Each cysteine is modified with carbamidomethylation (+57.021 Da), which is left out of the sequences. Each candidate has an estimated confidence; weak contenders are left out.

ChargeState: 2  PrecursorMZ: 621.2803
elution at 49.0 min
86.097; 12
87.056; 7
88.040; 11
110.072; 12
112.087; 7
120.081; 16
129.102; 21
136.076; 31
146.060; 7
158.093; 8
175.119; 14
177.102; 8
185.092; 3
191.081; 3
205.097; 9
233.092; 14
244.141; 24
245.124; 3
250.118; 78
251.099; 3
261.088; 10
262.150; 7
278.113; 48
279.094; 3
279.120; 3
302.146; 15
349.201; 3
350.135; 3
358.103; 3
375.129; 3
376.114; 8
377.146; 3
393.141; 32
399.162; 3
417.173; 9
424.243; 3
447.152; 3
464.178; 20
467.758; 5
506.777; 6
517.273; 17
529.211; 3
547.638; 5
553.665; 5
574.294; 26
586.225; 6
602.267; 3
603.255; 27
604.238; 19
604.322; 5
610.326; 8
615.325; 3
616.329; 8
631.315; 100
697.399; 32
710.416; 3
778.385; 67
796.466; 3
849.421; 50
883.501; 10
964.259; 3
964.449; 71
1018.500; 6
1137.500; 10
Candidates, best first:
1. NYDAFGGPSTGR [0.99]
PTMs: none
Formula: C53H76N16O19
Theoretical neutral mass: 1240.5473 Da
Share of listed intensity explained: 67%
Bond coverage: 7 of 11
Source protein: DBIRD complex subunit ZNF326 (ZNF326, Q5BKZ1)
Taxon: Homo sapiens
Observed mass: 1240.546 Da
Order not fixed by the main ion series: N1-Y2, P8-G11
Ions assigned: 175.119: y(1), 517.273: y(5), 574.294: y(6), 631.315: y(7), 778.385: y(8), 849.421: y(9), 964.449: y(10), 278.113: b(2), 393.141: b(3), 464.178: b(4), 158.093: y(1)-NH3, 261.088: b(2)-NH3, 375.129: b(3)-H2O, 376.114: b(3)-NH3, 447.152: b(4)-NH3, 87.056: a(1), 250.118: a(2), 177.102: internal-FG-CO, 185.092: internal-PS, 205.097: internal-FG, 350.135: internal-YDA, 88.040: immonium D, 112.087: immonium R-NH3, 120.081: immonium F, 136.076: immonium Y

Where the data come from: Sample organism: Homo sapiens. Recorded for this sample: strain: HEK293T; material: cells. Protein cleavage by trypsin. The technique used to fragment the peptides was HCD.